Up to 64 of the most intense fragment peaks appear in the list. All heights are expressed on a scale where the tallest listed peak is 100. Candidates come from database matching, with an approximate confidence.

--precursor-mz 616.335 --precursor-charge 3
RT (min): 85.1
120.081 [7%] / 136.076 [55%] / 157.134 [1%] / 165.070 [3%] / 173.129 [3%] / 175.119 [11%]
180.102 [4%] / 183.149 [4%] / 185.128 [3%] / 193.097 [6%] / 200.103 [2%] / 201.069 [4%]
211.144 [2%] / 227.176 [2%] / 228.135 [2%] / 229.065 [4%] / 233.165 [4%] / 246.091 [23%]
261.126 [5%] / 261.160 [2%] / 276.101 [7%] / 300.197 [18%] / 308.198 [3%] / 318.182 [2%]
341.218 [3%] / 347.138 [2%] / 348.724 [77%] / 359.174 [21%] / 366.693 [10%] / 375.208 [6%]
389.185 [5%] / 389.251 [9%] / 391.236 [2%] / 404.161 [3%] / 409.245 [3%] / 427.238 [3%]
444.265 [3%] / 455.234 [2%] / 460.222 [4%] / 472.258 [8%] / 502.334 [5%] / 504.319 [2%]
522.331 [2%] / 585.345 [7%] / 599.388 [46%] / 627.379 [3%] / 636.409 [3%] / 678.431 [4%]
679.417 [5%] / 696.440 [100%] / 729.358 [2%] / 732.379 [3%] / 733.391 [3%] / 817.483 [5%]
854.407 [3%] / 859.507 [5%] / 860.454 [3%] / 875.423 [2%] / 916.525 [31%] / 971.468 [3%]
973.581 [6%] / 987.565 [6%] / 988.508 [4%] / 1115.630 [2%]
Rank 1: MNLILM(ox)QAGYPPITIR
P(correct): 99%
Competing matches: -
Modified residues: oxidation on M6
Chemical formula: C83H139N21O22S2
Matched intensity: 84%
Bond coverage: 13 of 15
Protein match: Protein adenylyltransferase FICD (FICD, Q9BVA6)
Residues: 377-392
Stretches of unproven order: M1-N2, T14-I15
Fragment ions:
136.076 immonium Y
175.119 y1
183.149 int. PI-28
200.103 int. QA
211.144 int. PI
227.176 int. LI
228.135 int. NL
229.065 b2-17
246.091 b2
261.126 int. LM(ox)
276.101 int. M(ox)Q
300.197 y5^2+
308.198 int. PPI
341.218 int. NLI
347.138 int. M(ox)QA
348.724 y6^2+
359.174 b3
389.185 int. LM(ox)Q
389.251 y3
404.161 int. M(ox)QAG
409.245 int. PPIT
444.265 a4
455.234 b4-17
460.222 int. LM(ox)QA
472.258 b4
502.334 y4
522.331 int. PPITI
585.345 b5
599.388 y5
678.431 y6-18
679.417 y6-17
696.440 y6
732.379 b6
859.507 y7
916.525 y8
971.468 b9-17
987.565 y9
1115.630 y10

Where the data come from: Taxon: Homo sapiens. HEK cell lysates AMPylated in vitro with HYPE variants and alkyne ATP probe, enrichment and tryptic digestion, LC-MS/MS on a Q Exactive. Experimental condition: method: LC-MS/MS Q Exactive. Precursor fragmentation: HCD.